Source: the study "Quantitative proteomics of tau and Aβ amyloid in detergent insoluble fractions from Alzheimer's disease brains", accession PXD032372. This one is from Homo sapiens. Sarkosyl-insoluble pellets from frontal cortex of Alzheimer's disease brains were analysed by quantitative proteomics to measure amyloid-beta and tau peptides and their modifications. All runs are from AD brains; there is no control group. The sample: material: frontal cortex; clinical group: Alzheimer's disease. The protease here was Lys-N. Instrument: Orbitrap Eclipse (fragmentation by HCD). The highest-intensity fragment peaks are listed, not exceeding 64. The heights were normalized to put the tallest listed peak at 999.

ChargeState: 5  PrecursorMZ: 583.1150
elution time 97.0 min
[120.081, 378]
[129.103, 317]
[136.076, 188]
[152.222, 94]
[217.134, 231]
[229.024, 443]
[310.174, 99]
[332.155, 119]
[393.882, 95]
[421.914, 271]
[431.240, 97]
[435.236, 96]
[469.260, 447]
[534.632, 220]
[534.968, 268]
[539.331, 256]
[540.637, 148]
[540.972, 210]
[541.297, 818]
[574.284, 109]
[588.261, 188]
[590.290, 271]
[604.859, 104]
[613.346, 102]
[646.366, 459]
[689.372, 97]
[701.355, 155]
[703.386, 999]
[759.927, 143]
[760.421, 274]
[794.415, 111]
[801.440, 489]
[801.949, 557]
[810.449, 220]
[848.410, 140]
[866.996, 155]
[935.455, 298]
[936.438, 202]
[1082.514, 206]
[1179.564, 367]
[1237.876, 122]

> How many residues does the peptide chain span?
The peptide has 25 residues.

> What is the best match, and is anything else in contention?
KRAAAPDRTNPLNITLPFSFIDYYK
Match confidence: 99%

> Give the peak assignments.
mz,ion
120.081,F immonium
129.103,y1-H2O
136.076,Y immonium
310.174,y2
431.240,b12^3+
469.260,b13^3+
540.637,b15^3+
540.972,b15^3+ 13C
541.297,b10^2+
588.261,y4
590.290,y9^2+
646.366,b12^2+
701.355,y5
703.386,b13^2+
759.927,b14^2+
801.440,b15-H2O^2+
801.949,b15-NH3^2+
810.449,b15^2+
848.410,y6
866.996,b16^2+
935.455,y7
1082.514,y8
1179.564,y9

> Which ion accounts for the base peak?
Peak at m/z 703.386, assigned b13^2+: the first 13 residues (KRAAAPDRTNPLN), charge 2+.

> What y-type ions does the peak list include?
y2, y4, y5, y6, y7, y8 and y9.

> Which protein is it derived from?
Heat shock 70 kDa protein 12A (HSPA12A, O43301), residues 390 to 414.

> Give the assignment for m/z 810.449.
For m/z 810.449, the assignment is b15^2+: the first 15 residues (KRAAAPDRTNPLNIT), charge 2+.